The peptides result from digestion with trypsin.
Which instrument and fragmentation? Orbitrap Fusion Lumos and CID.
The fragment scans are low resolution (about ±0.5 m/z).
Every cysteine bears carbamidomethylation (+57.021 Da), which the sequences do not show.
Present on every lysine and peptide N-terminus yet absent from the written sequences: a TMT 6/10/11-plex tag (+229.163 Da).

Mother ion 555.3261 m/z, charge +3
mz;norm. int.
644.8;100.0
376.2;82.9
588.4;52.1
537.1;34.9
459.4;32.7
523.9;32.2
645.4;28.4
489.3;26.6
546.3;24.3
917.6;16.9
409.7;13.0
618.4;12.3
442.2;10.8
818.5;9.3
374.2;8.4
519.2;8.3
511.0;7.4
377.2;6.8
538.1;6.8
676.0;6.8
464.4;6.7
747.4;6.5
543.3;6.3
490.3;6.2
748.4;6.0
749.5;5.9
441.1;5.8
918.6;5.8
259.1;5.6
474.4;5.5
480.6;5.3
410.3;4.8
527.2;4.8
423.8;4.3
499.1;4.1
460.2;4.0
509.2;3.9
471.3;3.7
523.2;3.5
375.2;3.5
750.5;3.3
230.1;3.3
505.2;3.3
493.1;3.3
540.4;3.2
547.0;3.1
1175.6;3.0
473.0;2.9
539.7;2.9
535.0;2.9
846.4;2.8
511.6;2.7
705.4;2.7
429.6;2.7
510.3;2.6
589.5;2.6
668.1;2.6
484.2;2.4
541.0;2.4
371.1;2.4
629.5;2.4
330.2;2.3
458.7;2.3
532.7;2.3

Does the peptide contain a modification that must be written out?
No, none.

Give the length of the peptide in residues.
10 residues.

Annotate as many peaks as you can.
  376.2 y1
  489.3 y2
  618.4 y3
  747.4 y4
  374.2 y4 2+
  846.4 y5
  423.8 y5 2+
  705.4 b4
  818.5 b5
  409.7 b5 2+
  917.6 b6
  459.4 b6 2+
  523.9 b7 2+
  1175.6 b8
  588.4 b8 2+
  644.8 b9 2+
  540.4 b3-H2O
  377.2 y1 isotope
  490.3 y2 isotope
  918.6 b6 isotope

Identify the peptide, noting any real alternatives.
EAQFLVEELK, probability 0.99